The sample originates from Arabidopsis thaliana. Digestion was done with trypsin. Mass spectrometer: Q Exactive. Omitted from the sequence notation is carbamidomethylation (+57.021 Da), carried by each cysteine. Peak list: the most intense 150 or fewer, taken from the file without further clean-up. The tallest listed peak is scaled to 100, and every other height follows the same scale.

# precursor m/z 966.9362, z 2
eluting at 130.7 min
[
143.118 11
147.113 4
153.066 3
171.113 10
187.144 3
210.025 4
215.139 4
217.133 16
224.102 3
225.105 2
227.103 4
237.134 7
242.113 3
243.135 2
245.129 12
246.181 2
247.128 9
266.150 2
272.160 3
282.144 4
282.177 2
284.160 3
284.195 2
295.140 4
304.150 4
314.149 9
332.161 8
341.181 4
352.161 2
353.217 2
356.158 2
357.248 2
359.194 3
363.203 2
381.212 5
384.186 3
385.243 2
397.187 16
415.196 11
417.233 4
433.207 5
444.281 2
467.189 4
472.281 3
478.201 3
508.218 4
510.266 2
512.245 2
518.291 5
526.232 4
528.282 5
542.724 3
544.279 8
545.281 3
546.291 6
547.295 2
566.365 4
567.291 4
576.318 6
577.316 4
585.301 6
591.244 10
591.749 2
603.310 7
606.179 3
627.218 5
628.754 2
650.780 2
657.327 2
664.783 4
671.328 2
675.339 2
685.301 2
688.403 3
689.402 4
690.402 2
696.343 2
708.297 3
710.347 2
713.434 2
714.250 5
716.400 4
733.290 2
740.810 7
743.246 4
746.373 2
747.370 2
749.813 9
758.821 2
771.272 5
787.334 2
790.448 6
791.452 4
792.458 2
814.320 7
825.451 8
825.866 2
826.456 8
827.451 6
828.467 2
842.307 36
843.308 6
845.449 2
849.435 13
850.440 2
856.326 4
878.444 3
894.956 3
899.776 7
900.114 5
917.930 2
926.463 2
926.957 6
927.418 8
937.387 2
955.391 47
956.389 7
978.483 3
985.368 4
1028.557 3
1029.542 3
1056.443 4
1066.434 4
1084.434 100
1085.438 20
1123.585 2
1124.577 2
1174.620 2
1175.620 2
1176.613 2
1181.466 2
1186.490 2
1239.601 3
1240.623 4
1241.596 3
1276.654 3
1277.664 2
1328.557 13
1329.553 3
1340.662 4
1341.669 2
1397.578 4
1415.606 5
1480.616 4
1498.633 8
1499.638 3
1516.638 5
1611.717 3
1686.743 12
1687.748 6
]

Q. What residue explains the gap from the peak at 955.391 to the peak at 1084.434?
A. Gap: 129.043 | Match: glutamate (E) | Residue mass: 129.043

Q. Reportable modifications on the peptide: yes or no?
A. No.

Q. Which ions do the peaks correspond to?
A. 247.13 y2 +ID, 304.15 y3 +G, 417.23 y4 +L, 849.44 y8, 978.48 y9 +E, 237.13 b2 +VH, 352.16 b3 +D, 467.19 b4 +D, 627.22 b5 +C, 714.25 b6 +S, 771.27 b7 +G, 842.31 b8 +A, 955.39 b9 +I, 478.20 b9(2+), 1084.43 b10 +E, 542.72 b10(2+), 591.24 b11(2+) +P, 1328.56 b12 +F, 664.78 b12(2+), 708.30 b13(2+) +S, 1516.64 b14 +T, 758.82 b14(2+), 1686.74 b16 +LG, 937.39 b9-H2O, 1066.43 b10-H2O, 1397.58 b13-H2O, 1498.63 b14-H2O, 749.81 b14-H2O(2+), 1611.72 b15-H2O, 1056.44 a10, 143.12 LG-CO internal, 171.11 LG internal, 187.14 TL-CO internal, 215.14 TL internal, 217.13 PF-CO internal, 227.10 EP internal, 243.14 IE internal, 245.13 PF internal, 272.16 TLG internal, 284.20 LGI internal, 314.15 PFS-H2O internal, 332.16 PFS internal, 359.19 STLG internal, 385.24 TLGI internal, 433.21 PFST internal, 546.29 PFSTL internal, 603.31 PFSTLG internal, 547.30 PFSTL internal M+1, 591.75 b11(2+) M+1, 843.31 b8 M+1, 850.44 y8 M+1, 956.39 b9 M+1, 1085.44 b10 M+1, 1329.55 b12 M+1, 1499.64 b14-H2O M+1, 1687.75 b16 M+1

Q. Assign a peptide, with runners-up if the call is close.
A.
* VHDDCSGAIEPFSTLGID (0.99)